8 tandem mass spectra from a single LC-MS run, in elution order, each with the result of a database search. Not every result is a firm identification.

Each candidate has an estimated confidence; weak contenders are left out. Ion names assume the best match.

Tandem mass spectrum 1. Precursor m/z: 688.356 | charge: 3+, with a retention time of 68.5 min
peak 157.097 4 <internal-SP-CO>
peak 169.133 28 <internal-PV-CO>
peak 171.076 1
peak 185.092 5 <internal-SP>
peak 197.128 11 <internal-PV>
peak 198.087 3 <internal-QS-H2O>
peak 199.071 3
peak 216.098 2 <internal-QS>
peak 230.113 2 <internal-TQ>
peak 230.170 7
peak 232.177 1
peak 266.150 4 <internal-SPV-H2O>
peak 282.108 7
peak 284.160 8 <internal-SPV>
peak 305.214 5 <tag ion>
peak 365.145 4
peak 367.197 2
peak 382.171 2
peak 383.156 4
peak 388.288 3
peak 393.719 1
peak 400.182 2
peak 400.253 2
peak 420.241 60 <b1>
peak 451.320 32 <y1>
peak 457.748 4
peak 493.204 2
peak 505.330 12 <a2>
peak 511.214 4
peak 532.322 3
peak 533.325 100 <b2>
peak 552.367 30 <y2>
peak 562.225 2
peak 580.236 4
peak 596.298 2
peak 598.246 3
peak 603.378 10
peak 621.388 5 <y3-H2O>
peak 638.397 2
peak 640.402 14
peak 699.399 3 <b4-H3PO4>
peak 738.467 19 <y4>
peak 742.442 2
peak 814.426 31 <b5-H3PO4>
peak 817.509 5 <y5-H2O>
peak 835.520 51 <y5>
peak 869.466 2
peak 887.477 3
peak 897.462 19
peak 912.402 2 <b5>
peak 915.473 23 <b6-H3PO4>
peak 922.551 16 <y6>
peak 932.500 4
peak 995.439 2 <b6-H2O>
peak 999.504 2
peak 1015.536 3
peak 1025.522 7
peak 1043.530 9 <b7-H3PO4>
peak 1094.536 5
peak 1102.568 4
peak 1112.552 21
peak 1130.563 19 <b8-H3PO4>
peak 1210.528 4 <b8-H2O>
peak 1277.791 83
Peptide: [+304.2071]-DIPS[+79.9663]DTQSPVSTK[+304.2071]
Confidence in the match: 0.99
Not ruled out: none found
Calculated mass: 2062.0481 Da

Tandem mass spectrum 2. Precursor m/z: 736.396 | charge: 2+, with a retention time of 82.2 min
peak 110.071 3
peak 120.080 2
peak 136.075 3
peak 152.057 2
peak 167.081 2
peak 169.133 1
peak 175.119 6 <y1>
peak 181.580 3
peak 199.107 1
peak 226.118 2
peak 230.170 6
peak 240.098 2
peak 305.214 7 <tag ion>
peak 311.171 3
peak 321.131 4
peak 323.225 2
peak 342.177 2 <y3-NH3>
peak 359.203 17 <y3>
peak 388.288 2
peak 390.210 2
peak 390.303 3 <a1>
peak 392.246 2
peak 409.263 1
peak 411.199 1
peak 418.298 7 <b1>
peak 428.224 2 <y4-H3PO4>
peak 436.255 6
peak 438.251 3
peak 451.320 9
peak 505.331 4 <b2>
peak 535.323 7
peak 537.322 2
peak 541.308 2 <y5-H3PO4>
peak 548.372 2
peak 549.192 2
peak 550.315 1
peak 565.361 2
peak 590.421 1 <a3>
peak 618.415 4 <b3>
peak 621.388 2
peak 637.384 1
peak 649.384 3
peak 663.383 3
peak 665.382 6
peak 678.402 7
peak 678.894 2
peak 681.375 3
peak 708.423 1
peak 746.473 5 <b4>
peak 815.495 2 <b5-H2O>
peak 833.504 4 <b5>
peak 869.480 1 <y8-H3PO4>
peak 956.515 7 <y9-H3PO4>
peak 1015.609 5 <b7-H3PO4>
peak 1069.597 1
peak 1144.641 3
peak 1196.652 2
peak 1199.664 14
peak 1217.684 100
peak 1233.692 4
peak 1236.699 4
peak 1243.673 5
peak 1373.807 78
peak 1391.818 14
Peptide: [+304.2071]-LSLQSIS[+79.9663]PSR
Confidence in the match: 0.99
Not ruled out: none found
Calculated mass: 1470.7768 Da

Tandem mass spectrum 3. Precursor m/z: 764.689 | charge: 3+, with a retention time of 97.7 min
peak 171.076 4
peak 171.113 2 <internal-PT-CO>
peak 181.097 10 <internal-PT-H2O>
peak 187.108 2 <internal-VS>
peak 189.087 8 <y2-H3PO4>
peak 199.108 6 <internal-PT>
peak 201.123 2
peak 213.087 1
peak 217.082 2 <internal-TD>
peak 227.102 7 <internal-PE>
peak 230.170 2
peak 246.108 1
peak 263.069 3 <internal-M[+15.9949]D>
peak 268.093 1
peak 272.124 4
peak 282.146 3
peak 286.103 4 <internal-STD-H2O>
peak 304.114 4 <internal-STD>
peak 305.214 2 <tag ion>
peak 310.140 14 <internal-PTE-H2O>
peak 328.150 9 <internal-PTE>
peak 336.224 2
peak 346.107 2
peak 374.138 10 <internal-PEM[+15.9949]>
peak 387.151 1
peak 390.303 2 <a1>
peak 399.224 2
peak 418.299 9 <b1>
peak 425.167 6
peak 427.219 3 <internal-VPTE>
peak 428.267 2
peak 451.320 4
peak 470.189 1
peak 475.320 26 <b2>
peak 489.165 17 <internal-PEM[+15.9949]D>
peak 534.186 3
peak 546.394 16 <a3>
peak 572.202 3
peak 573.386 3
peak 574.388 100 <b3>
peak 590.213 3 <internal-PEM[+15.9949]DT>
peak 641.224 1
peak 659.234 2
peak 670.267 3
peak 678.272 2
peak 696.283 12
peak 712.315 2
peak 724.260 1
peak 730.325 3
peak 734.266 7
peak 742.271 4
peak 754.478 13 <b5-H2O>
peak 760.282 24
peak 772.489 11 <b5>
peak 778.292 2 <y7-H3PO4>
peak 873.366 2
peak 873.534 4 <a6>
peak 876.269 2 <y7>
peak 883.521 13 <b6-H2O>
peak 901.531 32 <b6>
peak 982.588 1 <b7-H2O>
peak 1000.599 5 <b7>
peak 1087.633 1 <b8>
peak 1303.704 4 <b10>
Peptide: [+304.2071]-LGVPTEVSTDIPEM[+15.9949]DTS[+79.9663]T
Confidence in the match: 0.50
Not ruled out: [+304.2071]-LGVPTEVSTDIPEM[+15.9949]DTST[+79.9663] (0.25); [+304.2071]-LGVPTEVSTDIPEM[+15.9949]DT[+79.9663]ST (0.20)

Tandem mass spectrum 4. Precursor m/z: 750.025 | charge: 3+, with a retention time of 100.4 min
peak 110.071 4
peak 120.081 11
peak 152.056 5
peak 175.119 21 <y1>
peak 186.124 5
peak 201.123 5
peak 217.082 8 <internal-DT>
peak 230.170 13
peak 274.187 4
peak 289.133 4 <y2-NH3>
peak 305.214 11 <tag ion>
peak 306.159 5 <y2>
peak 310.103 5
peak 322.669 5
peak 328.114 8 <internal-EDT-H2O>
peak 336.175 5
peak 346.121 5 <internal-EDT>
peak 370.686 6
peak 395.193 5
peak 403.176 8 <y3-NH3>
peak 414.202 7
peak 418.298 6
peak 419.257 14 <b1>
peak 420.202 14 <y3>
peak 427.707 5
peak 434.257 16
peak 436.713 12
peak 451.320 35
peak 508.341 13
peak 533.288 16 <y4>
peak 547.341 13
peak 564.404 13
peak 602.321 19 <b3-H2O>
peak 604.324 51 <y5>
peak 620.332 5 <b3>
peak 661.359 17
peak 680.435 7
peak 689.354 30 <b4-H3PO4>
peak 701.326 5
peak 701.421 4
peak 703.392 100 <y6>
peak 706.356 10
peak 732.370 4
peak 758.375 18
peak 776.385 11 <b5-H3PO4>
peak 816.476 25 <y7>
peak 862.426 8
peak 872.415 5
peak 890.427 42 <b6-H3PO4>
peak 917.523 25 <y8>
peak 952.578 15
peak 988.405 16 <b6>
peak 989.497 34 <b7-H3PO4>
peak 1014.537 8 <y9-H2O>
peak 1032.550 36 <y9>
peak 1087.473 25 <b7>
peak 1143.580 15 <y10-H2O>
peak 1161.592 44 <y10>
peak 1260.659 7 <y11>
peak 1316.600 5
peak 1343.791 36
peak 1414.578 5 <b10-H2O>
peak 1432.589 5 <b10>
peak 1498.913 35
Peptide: [+304.2071]-NNSS[+79.9663]SNVEDTIVALNMR
Confidence in the match: 0.70
Not ruled out: [+304.2071]-NNSSS[+79.9663]NVEDTIVALNMR (0.15); [+304.2071]-NNS[+79.9663]SSNVEDTIVALNMR (0.10)

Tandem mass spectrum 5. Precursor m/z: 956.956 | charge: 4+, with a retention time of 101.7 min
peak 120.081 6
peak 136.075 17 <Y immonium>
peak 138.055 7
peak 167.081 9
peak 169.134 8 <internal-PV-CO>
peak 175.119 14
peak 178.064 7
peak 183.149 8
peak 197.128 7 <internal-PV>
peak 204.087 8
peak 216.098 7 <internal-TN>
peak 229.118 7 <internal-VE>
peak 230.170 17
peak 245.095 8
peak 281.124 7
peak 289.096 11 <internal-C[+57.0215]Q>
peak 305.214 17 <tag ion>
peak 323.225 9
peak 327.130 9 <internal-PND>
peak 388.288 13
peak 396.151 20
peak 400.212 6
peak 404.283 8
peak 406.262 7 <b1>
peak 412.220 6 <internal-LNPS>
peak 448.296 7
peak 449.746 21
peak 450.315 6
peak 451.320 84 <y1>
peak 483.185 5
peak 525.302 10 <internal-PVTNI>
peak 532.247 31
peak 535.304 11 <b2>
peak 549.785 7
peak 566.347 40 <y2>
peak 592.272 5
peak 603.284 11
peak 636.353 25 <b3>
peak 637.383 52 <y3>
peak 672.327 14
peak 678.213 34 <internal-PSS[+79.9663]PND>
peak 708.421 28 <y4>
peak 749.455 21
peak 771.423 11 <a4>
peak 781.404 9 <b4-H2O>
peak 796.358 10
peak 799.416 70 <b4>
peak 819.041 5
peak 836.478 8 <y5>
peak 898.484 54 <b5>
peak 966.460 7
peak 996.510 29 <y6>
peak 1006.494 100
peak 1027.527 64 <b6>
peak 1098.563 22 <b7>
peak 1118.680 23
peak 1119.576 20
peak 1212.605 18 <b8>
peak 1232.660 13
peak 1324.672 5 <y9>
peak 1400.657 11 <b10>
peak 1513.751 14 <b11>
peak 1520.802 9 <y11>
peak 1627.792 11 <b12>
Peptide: [+304.2071]-TETYVEANMGLNPSS[+79.9663]PNDPVTNIC[+57.0215]QAADK[+304.2071]
Confidence in the match: 0.75
Not ruled out: [+304.2071]-TETYVEANMGLNPS[+79.9663]SPNDPVTNIC[+57.0215]QAADK[+304.2071] (0.20)

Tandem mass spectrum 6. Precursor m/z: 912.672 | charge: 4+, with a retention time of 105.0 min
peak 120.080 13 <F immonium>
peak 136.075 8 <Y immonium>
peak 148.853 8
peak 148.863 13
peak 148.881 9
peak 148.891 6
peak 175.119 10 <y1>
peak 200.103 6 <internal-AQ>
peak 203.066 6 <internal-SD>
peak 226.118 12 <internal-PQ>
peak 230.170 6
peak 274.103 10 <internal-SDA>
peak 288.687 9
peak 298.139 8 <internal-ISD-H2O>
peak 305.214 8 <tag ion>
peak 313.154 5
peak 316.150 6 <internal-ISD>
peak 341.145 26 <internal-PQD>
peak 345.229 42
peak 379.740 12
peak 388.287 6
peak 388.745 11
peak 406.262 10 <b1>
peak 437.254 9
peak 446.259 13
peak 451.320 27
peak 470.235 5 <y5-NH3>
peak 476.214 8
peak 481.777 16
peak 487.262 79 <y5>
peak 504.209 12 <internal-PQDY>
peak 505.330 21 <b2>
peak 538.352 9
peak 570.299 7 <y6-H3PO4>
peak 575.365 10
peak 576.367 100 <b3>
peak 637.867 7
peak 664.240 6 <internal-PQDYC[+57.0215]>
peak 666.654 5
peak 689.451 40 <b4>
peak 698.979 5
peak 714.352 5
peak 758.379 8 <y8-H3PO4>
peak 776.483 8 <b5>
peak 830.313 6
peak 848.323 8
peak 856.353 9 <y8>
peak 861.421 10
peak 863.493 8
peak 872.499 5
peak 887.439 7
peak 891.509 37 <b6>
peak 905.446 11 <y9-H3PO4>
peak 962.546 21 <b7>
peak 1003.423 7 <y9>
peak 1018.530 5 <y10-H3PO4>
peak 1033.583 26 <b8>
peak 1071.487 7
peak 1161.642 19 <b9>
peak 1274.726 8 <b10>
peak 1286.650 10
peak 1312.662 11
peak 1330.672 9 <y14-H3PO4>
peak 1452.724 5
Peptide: [+304.2071]-TVAISDAAQLPQDYC[+57.0215]TT[+79.9663]PGGTLFSTT[+79.9663]PGGTR
Confidence in the match: 0.60
Not ruled out: [+304.2071]-TVAISDAAQLPQDY[+79.9663]C[+57.0215]TTPGGTLFSTT[+79.9663]PGGTR (0.15); [+304.2071]-TVAISDAAQLPQDYC[+57.0215]T[+79.9663]TPGGTLFSTT[+79.9663]PGGTR (0.10); [+304.2071]-TVAISDAAQLPQDYC[+57.0215]TT[+79.9663]PGGTLFS[+79.9663]TTPGGTR (0.05)

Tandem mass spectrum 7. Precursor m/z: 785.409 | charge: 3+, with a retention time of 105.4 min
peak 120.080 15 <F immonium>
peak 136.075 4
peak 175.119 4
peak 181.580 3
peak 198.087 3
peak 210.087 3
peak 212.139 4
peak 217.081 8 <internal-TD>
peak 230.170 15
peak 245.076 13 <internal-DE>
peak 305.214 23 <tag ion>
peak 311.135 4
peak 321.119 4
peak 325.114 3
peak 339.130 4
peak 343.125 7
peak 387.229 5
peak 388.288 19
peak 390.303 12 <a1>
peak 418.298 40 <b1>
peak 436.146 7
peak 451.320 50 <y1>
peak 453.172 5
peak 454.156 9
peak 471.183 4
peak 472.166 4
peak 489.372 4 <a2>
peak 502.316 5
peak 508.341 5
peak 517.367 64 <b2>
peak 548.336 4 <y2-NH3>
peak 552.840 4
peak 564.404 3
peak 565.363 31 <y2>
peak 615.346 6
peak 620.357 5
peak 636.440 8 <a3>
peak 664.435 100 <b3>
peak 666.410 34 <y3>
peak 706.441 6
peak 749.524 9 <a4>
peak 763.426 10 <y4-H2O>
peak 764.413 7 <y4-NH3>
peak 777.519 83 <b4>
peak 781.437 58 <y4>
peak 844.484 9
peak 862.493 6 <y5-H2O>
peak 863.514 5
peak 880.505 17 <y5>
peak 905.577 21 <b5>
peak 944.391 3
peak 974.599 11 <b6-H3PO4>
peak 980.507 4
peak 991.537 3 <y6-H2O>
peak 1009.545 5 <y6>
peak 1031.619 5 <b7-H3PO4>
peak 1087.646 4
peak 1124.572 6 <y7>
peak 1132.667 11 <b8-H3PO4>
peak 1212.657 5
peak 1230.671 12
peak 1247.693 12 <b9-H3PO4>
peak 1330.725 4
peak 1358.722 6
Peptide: [+304.2071]-LVFLQS[+79.9663]GTDEVDTNK[+304.2071]
Confidence in the match: 0.90
Not ruled out: [+304.2071]-LVFLQSGT[+79.9663]DEVDTNK[+304.2071] (0.05)
Calculated mass: 2353.2064 Da

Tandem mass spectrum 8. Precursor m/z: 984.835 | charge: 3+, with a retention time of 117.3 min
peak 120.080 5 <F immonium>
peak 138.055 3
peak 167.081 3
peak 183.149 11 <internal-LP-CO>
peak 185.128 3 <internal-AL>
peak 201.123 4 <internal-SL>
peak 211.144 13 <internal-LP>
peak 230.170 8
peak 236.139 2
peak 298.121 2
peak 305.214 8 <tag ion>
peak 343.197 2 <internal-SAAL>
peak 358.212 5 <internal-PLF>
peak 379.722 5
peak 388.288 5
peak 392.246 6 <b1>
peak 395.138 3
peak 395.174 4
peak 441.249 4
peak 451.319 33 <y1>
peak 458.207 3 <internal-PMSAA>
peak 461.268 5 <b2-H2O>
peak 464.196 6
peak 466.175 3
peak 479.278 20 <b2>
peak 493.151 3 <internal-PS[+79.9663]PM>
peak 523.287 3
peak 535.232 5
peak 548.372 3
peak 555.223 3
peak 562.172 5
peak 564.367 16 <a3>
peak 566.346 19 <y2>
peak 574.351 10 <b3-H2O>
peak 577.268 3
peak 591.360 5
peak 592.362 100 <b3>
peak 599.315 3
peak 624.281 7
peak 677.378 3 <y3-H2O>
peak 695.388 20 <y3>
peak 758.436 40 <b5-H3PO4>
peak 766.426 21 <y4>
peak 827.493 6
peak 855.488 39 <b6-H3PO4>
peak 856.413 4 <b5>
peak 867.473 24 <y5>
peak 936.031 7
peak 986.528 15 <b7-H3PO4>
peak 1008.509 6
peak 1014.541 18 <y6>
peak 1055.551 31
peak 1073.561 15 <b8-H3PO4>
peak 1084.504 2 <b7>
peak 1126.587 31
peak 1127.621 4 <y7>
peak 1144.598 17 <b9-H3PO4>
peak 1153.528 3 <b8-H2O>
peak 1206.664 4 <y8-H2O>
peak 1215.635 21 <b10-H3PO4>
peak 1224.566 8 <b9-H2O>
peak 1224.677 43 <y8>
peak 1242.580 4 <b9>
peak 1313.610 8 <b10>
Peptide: [+304.2071]-SSLPS[+79.9663]PMSAALSSQPLFTAEDK[+304.2071]
Confidence in the match: 0.99
Not ruled out: none found
Calculated mass: 2951.4848 Da

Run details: Derived from Mus musculus. Sample details: material: chondrocytes; extract: phosphopeptide enriched (Fe-NTA); fraction: 04. The protein sample was treated with trypsin for digestion. The mass spectrometer used for acquisition was Orbitrap Fusion Lumos.